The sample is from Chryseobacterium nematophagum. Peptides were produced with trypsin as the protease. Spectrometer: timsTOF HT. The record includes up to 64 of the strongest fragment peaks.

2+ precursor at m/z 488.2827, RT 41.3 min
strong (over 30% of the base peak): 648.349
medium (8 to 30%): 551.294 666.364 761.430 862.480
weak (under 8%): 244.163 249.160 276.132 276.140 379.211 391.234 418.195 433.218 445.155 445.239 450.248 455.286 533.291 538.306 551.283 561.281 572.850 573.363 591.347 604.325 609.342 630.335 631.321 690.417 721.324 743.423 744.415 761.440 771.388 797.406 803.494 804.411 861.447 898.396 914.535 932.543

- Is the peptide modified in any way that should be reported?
  No, nothing to report.

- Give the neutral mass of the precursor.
  974.551 Da, where the mass equals 2 times (m/z − 1.00728).

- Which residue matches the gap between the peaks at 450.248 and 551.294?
  The spacing of 101.046 matches threonine (T), whose residue mass is 101.048.

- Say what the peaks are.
  m/z 379.211: y(3)
m/z 433.218: y(4)-NH3
m/z 450.248: y(4)
m/z 551.294: y(5)
m/z 630.335: y(6)-H2O
m/z 631.321: y(6)-NH3
m/z 648.349: y(6)
m/z 743.423: y(7)-H2O
m/z 761.430: y(7)
m/z 862.480: y(8)

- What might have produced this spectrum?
  LTLPTAGFR
Posterior probability: 99%

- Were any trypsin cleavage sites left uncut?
  None present.

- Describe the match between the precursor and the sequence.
  Error -4.2 ppm vs. calculated m/z 488.2847.